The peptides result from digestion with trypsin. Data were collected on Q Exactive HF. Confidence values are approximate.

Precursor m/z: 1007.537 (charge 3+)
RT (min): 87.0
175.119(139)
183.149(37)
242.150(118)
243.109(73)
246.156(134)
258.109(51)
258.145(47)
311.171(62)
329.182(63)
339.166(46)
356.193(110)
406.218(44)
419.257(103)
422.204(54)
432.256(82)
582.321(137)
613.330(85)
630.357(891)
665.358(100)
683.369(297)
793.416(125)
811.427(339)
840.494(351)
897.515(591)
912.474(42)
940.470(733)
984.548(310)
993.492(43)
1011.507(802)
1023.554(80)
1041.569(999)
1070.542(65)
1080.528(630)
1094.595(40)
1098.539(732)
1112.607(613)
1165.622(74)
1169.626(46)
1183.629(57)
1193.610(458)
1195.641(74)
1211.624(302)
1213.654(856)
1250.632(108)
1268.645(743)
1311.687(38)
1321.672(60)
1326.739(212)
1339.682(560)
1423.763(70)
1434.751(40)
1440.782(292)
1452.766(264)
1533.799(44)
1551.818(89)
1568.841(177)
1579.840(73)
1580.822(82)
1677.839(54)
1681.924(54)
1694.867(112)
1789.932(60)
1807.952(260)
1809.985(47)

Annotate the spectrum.
1041.569: y11 | 630.357: y6 | 1213.654: y13 | 1011.507: b6 | 1268.645: b9 | 940.470: b5 | 1098.539: b7 | 1080.528: b7-H2O | 1112.607: y12 | 897.515: y9 | 1339.682: b10 | 1193.610: b8-H2O | 840.494: y8 | 811.427: b4 | 984.548: y10 | 1211.624: b8 | 683.369: b3 | 1440.782: y15 | 1452.766: b11 | 1807.952: b14 | 1326.739: y14 | 1568.841: y16 | 175.119: y1 | 582.321: b2 | 246.156: y2 | 793.416: b4-H2O | 242.150: internal LQ | 1694.867: b13 | 356.193: internal LQN | 1250.632: b9-H2O | 419.257: b1 | 665.358: b3-H2O | 1551.818: y16-NH3 | 613.330: y6-NH3 | 432.256: y4 | 1580.822: b12 | 1023.554: y11-H2O | 1195.641: y13-H2O | 243.109: internal QN | 1423.763: y15-NH3 | 1070.542: a7 | 329.182: internal NLT | 311.171: internal NLT-H2O | 1321.672: b10-H2O | 1789.932: b14-H2O | 1183.629: a8 | 1677.839: b13-NH3 | 1681.924: y17 | 258.109: internal QE | 258.145: internal SLG | 1809.985: y19 | 1169.626: y24++ | 993.492: b6-H2O | 912.474: a5 | 1434.751: b11-H2O | 1094.595: y12-H2O | 1311.687: a10

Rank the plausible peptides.
[TMTpro]-NYTQEASLGALQNLTAGSGPIPTSVAR
Estimated confidence: almost certain, 99%
Other contenders: n/a

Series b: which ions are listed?
b1, b2, b3, b4, b5, b6, b7, b8, b9, b10, b11, b12, b13 and b14.

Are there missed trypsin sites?
No missed cleavages.

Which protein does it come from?
Plakophilin-2 (Pkp2, F1M7L9), residues 629 to 655.

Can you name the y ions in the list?
y1, y2, y4, y6, y8, y9, y10, y11, y12, y13, y14, y15, y16, y17, y19 and y24.